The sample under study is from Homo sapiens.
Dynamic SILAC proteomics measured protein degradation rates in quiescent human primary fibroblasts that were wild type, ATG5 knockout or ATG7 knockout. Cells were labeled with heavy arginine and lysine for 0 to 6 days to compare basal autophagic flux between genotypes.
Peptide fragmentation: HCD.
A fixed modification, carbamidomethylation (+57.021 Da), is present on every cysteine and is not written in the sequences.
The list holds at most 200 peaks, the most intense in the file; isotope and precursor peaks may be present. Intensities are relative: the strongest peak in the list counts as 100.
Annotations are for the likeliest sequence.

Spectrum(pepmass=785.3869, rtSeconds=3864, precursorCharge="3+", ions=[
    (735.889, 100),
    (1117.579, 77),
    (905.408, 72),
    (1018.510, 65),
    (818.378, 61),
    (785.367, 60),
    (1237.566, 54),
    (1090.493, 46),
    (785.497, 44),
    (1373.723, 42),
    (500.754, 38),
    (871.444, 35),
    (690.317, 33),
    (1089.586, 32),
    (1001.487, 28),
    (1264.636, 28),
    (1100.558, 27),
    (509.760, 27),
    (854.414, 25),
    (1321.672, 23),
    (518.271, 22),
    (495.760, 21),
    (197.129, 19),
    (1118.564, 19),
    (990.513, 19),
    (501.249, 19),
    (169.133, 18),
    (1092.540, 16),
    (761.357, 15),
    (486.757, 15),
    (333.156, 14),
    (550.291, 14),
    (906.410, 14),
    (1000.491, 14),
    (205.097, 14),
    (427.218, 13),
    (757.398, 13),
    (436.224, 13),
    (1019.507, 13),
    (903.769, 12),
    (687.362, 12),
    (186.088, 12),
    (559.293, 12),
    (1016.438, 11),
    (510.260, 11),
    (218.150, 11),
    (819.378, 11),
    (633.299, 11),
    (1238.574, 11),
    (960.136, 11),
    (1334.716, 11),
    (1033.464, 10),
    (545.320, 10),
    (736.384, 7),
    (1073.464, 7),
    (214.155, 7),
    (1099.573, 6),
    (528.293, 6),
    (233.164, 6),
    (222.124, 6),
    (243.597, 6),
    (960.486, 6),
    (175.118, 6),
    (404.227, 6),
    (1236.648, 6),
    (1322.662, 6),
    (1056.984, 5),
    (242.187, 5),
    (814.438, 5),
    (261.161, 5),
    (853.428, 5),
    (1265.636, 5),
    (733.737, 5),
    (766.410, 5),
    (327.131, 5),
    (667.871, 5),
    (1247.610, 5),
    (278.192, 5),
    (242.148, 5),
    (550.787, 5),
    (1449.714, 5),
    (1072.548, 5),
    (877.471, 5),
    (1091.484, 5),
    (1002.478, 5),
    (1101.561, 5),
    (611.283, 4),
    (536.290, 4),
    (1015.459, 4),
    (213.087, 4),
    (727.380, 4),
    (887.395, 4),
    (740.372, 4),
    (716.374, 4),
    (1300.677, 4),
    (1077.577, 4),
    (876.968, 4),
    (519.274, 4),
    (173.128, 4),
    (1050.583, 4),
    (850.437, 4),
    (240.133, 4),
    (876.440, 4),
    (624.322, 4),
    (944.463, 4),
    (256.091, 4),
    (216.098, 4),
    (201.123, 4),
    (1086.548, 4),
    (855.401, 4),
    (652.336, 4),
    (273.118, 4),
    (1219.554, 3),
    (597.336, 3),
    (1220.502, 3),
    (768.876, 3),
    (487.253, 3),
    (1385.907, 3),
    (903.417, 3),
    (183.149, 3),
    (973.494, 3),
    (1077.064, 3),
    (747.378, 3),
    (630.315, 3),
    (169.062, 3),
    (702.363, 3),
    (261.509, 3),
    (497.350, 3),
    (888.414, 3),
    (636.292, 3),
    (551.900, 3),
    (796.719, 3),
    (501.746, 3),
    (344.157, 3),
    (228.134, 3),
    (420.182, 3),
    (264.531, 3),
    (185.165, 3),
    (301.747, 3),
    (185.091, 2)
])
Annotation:
m/z 185.091: int(PD-CO)
m/z 186.088: int(GQ)
m/z 201.123: y2-NH3+
m/z 205.097: int(FG)
m/z 213.087: int(PD)
m/z 214.155: a2+
m/z 216.098: int(QS)
m/z 218.150: y2+
m/z 233.164: int(IF-CO)
m/z 242.148: b2+
m/z 261.161: int(IF)
m/z 273.118: int(GQS)
m/z 327.131: int(PDN)
m/z 333.156: int(FGQ)
m/z 344.157: int(QSGA)
m/z 404.227: y3+
m/z 427.218: b7-H2O++
m/z 436.224: b7++
m/z 500.754: b8-H2O++
m/z 501.249: y4-NH3+
m/z 509.760: b8++
m/z 510.260: b8++ 13C
m/z 518.271: y4+
m/z 519.274: y4+ 13C
m/z 528.293: b4-NH3+
m/z 545.320: b4+
m/z 550.291: b9-H2O++
m/z 550.787: b9-H2O++ 13C
m/z 559.293: b9++
m/z 624.322: b10-NH3++
m/z 633.299: y5+
m/z 652.336: b11-H2O++
m/z 690.317: y6+
m/z 740.372: b6-NH3+
m/z 757.398: b6+
m/z 761.357: y7+
m/z 768.876: b13++
m/z 818.378: y8+
m/z 819.378: y8+ 13C
m/z 853.428: b7-H2O+
m/z 854.414: b7-NH3+
m/z 871.444: b7+
m/z 887.395: y9-H2O+
m/z 905.408: y9+
m/z 906.410: y9+ 13C
m/z 990.513: a8+
m/z 1000.491: b8-H2O+
m/z 1001.487: b8-NH3+
m/z 1015.459: y10-H2O+
m/z 1016.438: y10-NH3+
m/z 1018.510: b8+
m/z 1019.507: b8+ 13C
m/z 1033.464: y10+
m/z 1056.984: y19++
m/z 1073.464: y11-NH3+
m/z 1089.586: a9+
m/z 1090.493: y11+
m/z 1099.573: b9-H2O+
m/z 1100.558: b9-NH3+
m/z 1101.561: b9-NH3+ 13C
m/z 1117.579: b9+
m/z 1219.554: y12-H2O+
m/z 1236.648: a10+
m/z 1237.566: y12+
m/z 1238.574: y12+ 13C
m/z 1247.610: b10-NH3+
m/z 1264.636: b10+
m/z 1265.636: b10+ 13C
m/z 1321.672: b11+
m/z 1449.714: b12+
Ranking: {"QIFRPDNFVFGQSGAGN(deam)NWAK": "98%"}
Modifications: deamidation on N17
Neutral mass: 2353.139 Da
Order not shown by the fragments: Q1-I2, F3-R4, P5-D6, A20-K21